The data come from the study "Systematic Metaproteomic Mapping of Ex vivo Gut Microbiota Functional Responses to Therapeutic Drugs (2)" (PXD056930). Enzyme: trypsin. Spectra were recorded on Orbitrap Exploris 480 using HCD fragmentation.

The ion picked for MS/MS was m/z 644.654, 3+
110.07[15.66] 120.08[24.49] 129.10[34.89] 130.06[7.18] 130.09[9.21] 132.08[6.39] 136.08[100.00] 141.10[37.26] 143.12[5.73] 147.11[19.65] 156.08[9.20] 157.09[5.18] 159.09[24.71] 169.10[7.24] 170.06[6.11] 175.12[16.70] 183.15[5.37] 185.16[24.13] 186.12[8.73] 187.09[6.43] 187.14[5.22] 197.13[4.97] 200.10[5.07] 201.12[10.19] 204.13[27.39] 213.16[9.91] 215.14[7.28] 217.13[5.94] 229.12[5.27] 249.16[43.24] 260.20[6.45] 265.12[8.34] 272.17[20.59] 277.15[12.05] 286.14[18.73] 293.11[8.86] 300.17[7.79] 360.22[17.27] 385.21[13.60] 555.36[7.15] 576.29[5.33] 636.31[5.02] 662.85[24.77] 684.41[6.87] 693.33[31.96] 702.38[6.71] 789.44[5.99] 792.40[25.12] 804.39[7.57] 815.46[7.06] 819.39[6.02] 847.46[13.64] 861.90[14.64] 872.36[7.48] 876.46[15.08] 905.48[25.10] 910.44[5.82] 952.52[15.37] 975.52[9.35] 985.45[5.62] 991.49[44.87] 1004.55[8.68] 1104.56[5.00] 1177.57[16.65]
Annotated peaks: H immonium 110.07, F immonium 120.08, y1-H2O 129.10, y1-NH3 130.09, Y immonium 136.08, y1 147.11, y2-H2O 186.12, y2 204.13, a2 249.16, b2 277.15, y4 360.22, y12²⁺ 662.85, y7 702.38, y8 815.46, y15-H2O²⁺ 819.39, y9 952.52
Interpretation: IYESDPFQHLDQVGVGK
Reliability: 99%
Modifications: none
Residues the ladder does not order: I1-Y2, E3-D5, P6-Q8, D11-V13, G14-V15
Likely interfering peptide: GDIVLVGQEFGR [z=2] - y1 175.12, b3 286.14, b4 385.21, y5 636.31, y6 693.33, y7 792.40, y8 905.48, y9 1004.55